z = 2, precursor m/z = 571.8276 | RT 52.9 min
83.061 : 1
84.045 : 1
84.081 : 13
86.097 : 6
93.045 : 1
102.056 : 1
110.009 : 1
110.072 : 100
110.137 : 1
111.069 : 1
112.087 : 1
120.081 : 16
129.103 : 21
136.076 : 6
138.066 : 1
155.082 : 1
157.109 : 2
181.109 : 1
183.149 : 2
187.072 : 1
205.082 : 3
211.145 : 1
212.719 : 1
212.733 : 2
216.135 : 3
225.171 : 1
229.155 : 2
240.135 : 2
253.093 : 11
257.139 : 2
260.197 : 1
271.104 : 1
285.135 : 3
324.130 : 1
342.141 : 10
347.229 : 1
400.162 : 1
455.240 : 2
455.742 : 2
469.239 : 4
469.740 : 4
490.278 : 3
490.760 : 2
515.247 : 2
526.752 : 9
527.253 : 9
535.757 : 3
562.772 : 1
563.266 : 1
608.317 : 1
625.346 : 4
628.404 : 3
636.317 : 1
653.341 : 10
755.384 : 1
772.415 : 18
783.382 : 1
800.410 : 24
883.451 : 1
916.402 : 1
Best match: KEAADPLASKL
Certainty: fairly confident, 90%
Modifications: none; Monoisotopic mass: 1141.6343 Da; Precursor mass error: +5.6 ppm; Intensity explained: 10%; Backbone bonds with an ion: 3 of 10; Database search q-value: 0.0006; Source protein: Coatomer subunit beta (COPB1, P53618); Position in protein: 703-713; Taxon: Homo sapiens; Measured neutral mass: 1141.641 Da
Peaks accounted for:
83.061 : 1 (?)
84.045 : 1 (immonium E-H2O)
84.081 : 13 (immonium K-NH3)
86.097 : 6 (immonium L/I)
93.045 : 1 (?)
102.056 : 1 (immonium E)
110.009 : 1 (?)
110.072 : 100 (?)
110.137 : 1 (?)
111.069 : 1 (?)
112.087 : 1 (?)
120.081 : 16 (?)
129.103 : 21 (?)
136.076 : 6 (?)
138.066 : 1 (?)
155.082 : 1 (?)
157.109 : 2 (?)
181.109 : 1 (?)
183.149 : 2 (?)
187.072 : 1 (?)
205.082 : 3 (?)
211.145 : 1 (?)
212.719 : 1 (?)
212.733 : 2 (?)
216.135 : 3 (?)
225.171 : 1 (?)
229.155 : 2 (?)
240.135 : 2 (b2-H2O)
253.093 : 11 (?)
257.139 : 2 (?)
260.197 : 1 (y2)
271.104 : 1 (?)
285.135 : 3 (?)
324.130 : 1 (?)
342.141 : 10 (?)
347.229 : 1 (y3)
400.162 : 1 (?)
455.240 : 2 (?)
455.742 : 2 (?)
469.239 : 4 (?)
469.740 : 4 (?)
490.278 : 3 (?)
490.760 : 2 (?)
515.247 : 2 (b5)
526.752 : 9 (?)
527.253 : 9 (?)
535.757 : 3 (?)
562.772 : 1 (?)
563.266 : 1 (?)
608.317 : 1 (?)
625.346 : 4 (?)
628.404 : 3 (y6)
636.317 : 1 (?)
653.341 : 10 (?)
755.384 : 1 (?)
772.415 : 18 (?)
783.382 : 1 (?)
800.410 : 24 (?)
883.451 : 1 (b9)
916.402 : 1 (?)
Probable co-eluting peptide: RLYGYFHDA [z=2] - y2 at 205.082, y3 at 342.141, b4 at 490.278, b5 at 653.341, b6 at 800.410

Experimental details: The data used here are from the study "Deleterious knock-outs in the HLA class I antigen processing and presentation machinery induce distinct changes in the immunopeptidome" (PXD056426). Species sampled: Homo sapiens. Sample details: strain: HAP1; material: cultured cells; extract: HLA class I immunopeptides (W6/32 immunoprecipitation). Proteolytic digestion was not part of the sample preparation. The instrument was Q Exactive HF, and the fragmentation method was HCD.